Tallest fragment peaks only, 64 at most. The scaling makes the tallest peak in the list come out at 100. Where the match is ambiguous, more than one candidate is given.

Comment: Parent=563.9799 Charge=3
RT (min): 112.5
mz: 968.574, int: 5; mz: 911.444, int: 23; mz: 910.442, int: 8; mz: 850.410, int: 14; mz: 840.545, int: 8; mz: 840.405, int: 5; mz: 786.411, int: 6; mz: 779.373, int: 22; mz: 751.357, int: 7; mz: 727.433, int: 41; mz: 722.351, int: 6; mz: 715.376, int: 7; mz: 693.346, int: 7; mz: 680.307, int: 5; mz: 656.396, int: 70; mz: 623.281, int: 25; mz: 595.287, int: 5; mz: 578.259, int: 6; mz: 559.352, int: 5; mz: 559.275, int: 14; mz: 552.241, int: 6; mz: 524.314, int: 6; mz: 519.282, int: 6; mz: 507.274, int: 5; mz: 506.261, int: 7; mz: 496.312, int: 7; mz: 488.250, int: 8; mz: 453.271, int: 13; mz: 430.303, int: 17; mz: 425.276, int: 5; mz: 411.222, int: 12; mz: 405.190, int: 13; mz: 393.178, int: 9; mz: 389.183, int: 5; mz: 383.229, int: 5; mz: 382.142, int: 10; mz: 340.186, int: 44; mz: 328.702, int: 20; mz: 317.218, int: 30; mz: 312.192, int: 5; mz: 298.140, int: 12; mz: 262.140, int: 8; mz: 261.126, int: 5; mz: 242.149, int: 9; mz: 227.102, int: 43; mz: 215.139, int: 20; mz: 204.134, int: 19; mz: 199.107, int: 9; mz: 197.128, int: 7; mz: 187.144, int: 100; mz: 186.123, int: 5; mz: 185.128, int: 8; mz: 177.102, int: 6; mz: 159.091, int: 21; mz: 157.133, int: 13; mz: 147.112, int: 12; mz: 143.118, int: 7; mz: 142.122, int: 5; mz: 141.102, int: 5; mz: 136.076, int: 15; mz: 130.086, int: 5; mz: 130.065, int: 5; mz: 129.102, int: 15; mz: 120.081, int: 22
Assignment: YAM(ox)LGAVGAIAPEILGK
How sure: 99%
Other candidates: none
Mods: oxidation on M3
Molecular formula: C77H128N18O22S
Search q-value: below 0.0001
Residues the ladder does not order: Y1-M3, L4-G5, P12-E13
Peaks accounted for:
ion	m/z
y1-H2O	129.10
y1-NH3	130.09
imm. Y	136.08
y1	147.11
y2-H2O	186.12
y2	204.13
internal LGA	242.15
internal APE	298.14
y3	317.22
y6++	328.70
internal PEI	340.19
b3	382.14
internal AM(ox)LG	389.18
internal IAPE	411.22
y4	430.30
internal PEIL	453.27
b5-CH4SO	488.25
b5	552.24
a6	595.29
b6	623.28
y6	656.40
b8-CH4SO	715.38
b7	722.35
y7	727.43
b8	779.37
b9-CH4SO	786.41
b9	850.41
y10	968.57

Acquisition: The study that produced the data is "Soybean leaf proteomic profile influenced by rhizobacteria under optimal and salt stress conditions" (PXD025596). Source species: Glycine max. Recorded for this sample: material: leaf; setting: growth chamber, vermiculite; time: 28 days after planting. Enzyme: trypsin. Run on Q Exactive HF.